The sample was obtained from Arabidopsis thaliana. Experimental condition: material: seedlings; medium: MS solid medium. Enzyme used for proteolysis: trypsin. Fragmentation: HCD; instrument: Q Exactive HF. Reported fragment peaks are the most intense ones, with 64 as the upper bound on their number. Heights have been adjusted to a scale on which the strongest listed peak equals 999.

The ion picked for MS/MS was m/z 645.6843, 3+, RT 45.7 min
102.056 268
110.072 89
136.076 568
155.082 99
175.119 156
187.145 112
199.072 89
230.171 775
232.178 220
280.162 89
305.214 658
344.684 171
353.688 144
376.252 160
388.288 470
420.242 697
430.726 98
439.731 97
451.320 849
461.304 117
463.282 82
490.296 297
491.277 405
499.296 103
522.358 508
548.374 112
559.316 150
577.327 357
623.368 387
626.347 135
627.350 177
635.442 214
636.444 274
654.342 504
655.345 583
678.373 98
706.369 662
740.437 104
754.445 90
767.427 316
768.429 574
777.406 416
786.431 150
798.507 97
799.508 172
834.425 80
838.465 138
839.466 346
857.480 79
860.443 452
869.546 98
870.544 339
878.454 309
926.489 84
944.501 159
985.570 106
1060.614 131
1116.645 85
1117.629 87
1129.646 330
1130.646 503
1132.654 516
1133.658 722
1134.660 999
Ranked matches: {"(+304.21)-ANSEATLGTYK(+304.21)GD": "secure, 99%"}
Mods: a TMTpro tag on the N-terminus and a TMTpro tag on K11 | Chemical formula: C71[13C]14H137N17[15N]4O29 | Intensity explained: 29% | Bond coverage: 9 of 12 | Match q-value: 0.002 | Neutral mass: 1934.031 Da | Peptide ends: one end was not made by the enzyme
Fragment ions:
- y(3)+, 623.368
- y(4)+, 786.431
- y(6)+, 944.501
- b(1)+, 376.252
- b(2)+, 490.296
- b(3)+, 577.327
- b(4)+, 706.369
- b(5)+, 777.406
- b(6)+, 878.454
- y(6)-H2O+, 926.489
- b(3)-H2O+, 559.316
- b(6)-H2O+, 860.443
- a(4)+, 678.373
- int. GTYK(+304.21), 754.445
- imm E, 102.056
- imm Y, 136.076
- cleaved tag, 305.214